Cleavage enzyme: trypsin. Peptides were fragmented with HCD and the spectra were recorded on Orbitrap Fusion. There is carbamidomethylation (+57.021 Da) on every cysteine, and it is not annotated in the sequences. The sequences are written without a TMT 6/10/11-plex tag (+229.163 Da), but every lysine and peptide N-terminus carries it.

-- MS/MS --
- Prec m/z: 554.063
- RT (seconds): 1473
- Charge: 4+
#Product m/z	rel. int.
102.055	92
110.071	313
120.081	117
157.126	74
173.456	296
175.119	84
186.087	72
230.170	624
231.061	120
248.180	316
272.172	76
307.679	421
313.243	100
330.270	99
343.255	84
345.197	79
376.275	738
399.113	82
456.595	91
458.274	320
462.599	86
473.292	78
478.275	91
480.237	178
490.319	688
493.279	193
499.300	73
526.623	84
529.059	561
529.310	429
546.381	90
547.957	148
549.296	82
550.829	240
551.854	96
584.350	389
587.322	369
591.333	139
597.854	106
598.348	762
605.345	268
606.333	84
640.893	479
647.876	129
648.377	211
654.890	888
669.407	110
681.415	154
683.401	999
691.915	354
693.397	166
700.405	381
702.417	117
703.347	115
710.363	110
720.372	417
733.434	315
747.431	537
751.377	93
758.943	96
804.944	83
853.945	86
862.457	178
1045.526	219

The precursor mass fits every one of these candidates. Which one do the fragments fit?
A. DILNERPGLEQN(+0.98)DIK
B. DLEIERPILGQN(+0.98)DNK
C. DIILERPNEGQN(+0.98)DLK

DLEIERPILGQN(+0.98)DNK, listed as B. Compare the matched b and y ions: 3 for A, 14 for B and 3 for C.

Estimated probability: 0.98
Fragment assignments: [(102.055, "imm(E)"), (186.087, "internal-GQ"), (230.170, "tag ion"), (231.061, "internal-N(+0.98)D"), (345.197, "b1"), (376.275, "y1"), (473.292, "y2-17"), (490.319, "y2"), (493.279, "b6^2"), (587.322, "b3"), (598.348, "b8^2"), (605.345, "y3"), (606.333, "y9-17^2"), (654.890, "b9^2"), (683.401, "b10^2"), (700.405, "b4"), (703.347, "y4-17"), (720.372, "y4"), (747.431, "b11^2"), (804.944, "b12^2"), (853.945, "b13-17^2"), (862.457, "b13^2")]